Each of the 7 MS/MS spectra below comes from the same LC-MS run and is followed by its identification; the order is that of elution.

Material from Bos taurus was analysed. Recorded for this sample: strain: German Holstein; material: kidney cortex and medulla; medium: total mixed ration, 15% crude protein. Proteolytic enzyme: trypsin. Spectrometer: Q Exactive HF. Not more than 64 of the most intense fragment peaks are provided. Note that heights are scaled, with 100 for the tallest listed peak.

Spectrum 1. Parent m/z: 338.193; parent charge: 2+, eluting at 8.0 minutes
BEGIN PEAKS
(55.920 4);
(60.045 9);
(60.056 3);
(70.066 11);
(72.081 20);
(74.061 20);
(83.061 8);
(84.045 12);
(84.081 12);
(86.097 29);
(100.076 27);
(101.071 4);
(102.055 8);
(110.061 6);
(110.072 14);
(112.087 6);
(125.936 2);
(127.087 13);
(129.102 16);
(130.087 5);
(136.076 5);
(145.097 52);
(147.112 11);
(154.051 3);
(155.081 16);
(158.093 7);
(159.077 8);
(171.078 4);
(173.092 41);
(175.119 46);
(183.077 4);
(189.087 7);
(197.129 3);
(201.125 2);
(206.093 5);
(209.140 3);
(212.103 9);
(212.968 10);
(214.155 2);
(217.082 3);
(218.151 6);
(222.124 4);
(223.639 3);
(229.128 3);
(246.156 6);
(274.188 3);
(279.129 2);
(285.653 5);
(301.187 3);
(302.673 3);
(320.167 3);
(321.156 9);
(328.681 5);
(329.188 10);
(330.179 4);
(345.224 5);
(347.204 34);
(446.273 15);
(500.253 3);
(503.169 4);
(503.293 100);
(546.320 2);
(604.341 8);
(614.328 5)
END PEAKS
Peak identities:
  175.119 y1
  246.156 y2
  347.204 y3
  446.273 y4
  223.639 y4 2+
  503.293 y5
  604.341 y6
  302.673 y6 2+
  173.092 b2
  158.093 y1-NH3
  229.128 y2-NH3
  330.179 y3-NH3
  155.081 b2-H2O
  212.103 b3-H2O
  145.097 a2
  159.077 int(TG)
  201.125 int(VT)
  72.081 V immonium
  74.061 T immonium
  112.087 R-NH3 immonium
Interpretation: ATGVTAR - almost certain
Elemental formula: C27H50N10O10
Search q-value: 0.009

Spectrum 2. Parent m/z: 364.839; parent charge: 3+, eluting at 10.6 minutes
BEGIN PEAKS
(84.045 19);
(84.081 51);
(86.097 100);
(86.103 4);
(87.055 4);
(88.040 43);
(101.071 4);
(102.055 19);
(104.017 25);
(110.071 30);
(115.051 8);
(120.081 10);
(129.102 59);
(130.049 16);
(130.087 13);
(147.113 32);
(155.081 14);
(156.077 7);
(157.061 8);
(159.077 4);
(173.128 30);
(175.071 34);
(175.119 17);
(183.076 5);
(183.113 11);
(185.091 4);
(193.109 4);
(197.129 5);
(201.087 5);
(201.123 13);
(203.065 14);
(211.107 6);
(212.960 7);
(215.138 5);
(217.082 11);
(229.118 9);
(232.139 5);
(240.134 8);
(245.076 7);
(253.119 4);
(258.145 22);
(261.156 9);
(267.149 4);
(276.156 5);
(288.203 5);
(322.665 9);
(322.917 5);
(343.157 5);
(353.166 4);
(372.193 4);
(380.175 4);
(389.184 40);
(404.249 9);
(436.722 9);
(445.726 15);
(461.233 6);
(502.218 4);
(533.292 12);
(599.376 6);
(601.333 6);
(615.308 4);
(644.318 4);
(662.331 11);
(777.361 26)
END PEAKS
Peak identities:
  147.113 y1
  276.156 y2
  404.249 y3
  533.292 y4
  267.149 y4 2+
  662.331 y5
  777.361 y6
  389.184 y6 2+
  445.726 y7 2+
  203.065 b2
  129.102 y1-H2O
  130.087 y1-NH3
  258.145 y2-H2O
  644.318 y5-H2O
  322.665 y5-H2O 2+
  380.175 y6-H2O 2+
  436.722 y7-H2O 2+
  88.040 a1
  175.071 a2
  173.128 int(SL-CO)
  183.113 int(SL-H2O)
  201.123 int(SL)
  217.082 int(DE-CO)
  229.118 int(LD)
  245.076 int(DE)
  84.045 E-H2O immonium
  84.081 K-NH3 immonium
  86.097 L/I immonium
  102.055 E immonium
Interpretation: DSLDEEKEK - almost certain
Elemental formula: C44H73N11O21
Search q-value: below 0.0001

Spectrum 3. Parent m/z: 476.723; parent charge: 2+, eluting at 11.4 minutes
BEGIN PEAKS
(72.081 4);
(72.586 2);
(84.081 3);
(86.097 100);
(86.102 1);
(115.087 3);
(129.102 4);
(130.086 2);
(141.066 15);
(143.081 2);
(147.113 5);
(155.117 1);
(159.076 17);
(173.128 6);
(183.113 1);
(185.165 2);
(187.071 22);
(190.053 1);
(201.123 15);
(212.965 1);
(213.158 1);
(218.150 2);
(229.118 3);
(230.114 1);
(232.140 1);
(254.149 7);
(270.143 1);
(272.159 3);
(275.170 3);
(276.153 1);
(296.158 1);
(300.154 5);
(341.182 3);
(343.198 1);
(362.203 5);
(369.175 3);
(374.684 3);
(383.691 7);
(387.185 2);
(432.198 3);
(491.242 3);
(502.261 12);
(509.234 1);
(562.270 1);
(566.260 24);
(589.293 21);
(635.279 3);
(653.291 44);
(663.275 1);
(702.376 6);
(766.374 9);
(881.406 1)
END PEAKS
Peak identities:
  147.113 y1
  218.150 y2
  275.170 y3
  362.203 y4
  509.234 y5
  566.260 y6
  653.291 y7
  766.374 y8
  383.691 y8 2+
  881.406 y9
  187.071 b2
  300.154 b3
  387.185 b4
  129.102 y1-H2O
  130.086 y1-NH3
  201.123 y2-NH3
  502.261 y6-CH4SO
  589.293 y7-CH4SO
  635.279 y7-H2O
  702.376 y8-CH4SO
  374.684 y8-H2O 2+
  432.198 y9-H2O 2+
  369.175 b4-H2O
  159.076 a2
  272.159 a3
  229.118 int(DL)
  84.081 K-NH3 immonium
  86.097 L/I immonium
Interpretation: ADLSGM(+15.99)SGAK - almost certain
Elemental formula: C37H65N11O16S
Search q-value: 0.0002

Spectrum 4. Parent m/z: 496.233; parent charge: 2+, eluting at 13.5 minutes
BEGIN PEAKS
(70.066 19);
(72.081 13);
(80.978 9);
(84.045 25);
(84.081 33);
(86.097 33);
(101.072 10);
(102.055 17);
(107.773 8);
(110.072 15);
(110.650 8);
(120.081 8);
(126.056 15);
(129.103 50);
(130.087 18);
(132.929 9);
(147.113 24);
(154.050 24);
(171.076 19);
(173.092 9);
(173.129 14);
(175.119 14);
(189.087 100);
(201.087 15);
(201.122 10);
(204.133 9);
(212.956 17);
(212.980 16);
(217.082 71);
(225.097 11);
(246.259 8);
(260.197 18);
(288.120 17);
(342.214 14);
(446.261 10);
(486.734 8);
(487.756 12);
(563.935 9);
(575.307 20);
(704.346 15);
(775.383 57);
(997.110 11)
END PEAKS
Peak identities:
  147.113 y1
  260.197 y2
  446.261 y4
  575.307 y5
  704.346 y6
  775.383 y7
  217.082 b2
  288.120 b3
  129.103 y1-H2O
  130.087 y1-NH3
  189.087 a2
  173.092 int(EA-CO)
  201.087 int(EA)
  84.045 E-H2O immonium
  84.081 K-NH3 immonium
  86.097 L/I immonium
  102.055 E immonium
Interpretation: SEAEEGEIK - almost certain
Elemental formula: C40H66N10O19
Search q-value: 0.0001

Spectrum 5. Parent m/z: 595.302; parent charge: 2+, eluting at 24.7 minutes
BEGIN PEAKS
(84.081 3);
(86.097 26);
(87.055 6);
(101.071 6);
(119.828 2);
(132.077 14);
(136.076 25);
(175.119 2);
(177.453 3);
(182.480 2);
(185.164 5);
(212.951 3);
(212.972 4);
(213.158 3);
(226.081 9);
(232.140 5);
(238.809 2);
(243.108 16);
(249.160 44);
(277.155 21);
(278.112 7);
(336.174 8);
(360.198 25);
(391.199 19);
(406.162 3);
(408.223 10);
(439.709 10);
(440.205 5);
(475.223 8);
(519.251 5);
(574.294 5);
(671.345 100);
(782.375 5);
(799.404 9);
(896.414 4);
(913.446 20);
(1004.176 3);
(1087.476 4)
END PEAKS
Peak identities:
  175.119 y1
  232.140 y2
  360.198 y4
  475.223 y5
  574.294 y6
  671.345 y7
  336.174 y7 2+
  799.404 y8
  913.446 y9
  277.155 b2
  391.199 b3
  519.251 b4
  782.375 y8-NH3
  896.414 y9-NH3
  249.160 a2
  243.108 int(NQ)
  278.112 int(YN)
  86.097 L/I immonium
  87.055 N immonium
  101.071 Q immonium
  136.076 Y immonium
Interpretation: LYNQPVDGAGR - almost certain
Elemental formula: C51H80N16O17
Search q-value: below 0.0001

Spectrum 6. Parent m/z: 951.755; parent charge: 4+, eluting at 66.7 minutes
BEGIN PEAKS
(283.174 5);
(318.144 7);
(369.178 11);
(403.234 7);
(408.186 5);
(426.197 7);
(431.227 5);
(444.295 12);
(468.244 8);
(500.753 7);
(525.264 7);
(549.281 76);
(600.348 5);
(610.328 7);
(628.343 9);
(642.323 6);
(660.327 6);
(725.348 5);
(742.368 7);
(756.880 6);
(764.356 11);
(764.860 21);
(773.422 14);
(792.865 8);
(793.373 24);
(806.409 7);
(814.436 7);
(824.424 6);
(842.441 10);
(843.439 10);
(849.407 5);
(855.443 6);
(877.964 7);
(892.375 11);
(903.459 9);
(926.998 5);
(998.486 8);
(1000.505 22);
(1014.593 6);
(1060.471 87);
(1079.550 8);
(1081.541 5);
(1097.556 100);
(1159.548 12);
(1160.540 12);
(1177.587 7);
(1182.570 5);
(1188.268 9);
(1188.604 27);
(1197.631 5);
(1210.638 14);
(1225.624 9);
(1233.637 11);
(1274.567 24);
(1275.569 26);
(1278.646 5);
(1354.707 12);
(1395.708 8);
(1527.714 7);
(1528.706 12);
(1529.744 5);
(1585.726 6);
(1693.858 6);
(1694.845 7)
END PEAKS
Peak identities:
  444.295 y4
  903.459 y9
  1000.505 y10
  500.753 y10 2+
  1097.556 y11
  549.281 y11 2+
  1210.638 y12
  1278.646 y24 2+
  1395.708 y26 2+
  1188.268 y34 3+
  1014.593 b10
  926.998 b17 2+
  1079.550 y11-H2O
  1081.541 y21-NH3 2+
  1188.604 y23-NH3 2+
  283.174 int(KPG)
  318.144 int(PGY)
  431.227 int(PGYL)
Interpretation: IKPGYLGTAIPHYDVQVIDDKGNVLPPGTEGDVGIR - highly likely
Elemental formula: C171H271N45O53
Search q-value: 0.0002
Apparently also in the isolation window: GFIGPGVDVPAPDMSTGER (2+), giving b7 628.343, b9 842.441, y8 892.375, y10 1060.471, y12 1274.567, y15 1527.714

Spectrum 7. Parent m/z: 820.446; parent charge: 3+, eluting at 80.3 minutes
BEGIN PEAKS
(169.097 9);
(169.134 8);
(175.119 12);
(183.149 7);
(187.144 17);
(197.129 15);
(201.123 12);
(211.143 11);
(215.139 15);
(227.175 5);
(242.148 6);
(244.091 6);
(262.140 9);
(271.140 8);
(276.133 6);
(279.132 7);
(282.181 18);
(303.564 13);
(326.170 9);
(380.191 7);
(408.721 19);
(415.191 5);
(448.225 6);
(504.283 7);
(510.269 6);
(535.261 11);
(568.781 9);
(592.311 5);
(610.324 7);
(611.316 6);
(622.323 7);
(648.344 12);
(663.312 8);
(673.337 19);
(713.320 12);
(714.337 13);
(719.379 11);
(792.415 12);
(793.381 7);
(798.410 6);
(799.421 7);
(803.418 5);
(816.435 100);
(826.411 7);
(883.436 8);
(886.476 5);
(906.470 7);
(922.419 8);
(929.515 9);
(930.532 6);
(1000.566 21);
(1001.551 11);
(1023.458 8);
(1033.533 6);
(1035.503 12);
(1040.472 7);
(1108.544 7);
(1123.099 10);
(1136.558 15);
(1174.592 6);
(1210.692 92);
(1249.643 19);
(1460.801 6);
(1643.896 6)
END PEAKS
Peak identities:
  175.119 y1
  448.225 y3
  535.261 y4
  648.344 y5
  719.379 y6
  816.435 y7
  408.721 y7 2+
  929.515 y8
  1000.566 y9
  1210.692 y11
  1001.551 y18 2+
  1123.099 y20 2+
  215.139 b2
  1136.558 b10
  568.781 b10 2+
  1249.643 b11
  1643.896 b15
  197.129 b2-H2O
  326.170 b3-H2O
  610.324 b6-H2O
  187.144 a2
  169.097 int(PA)
  183.149 int(IP-CO)
  201.123 int(IS)
  211.143 int(IP)
  244.091 int(EN)
  282.181 int(PIA)
  380.191 int(IEH)
Interpretation: ITENGLEIEHIPIALPAISSWR - almost certain
Elemental formula: C112H179N29O33
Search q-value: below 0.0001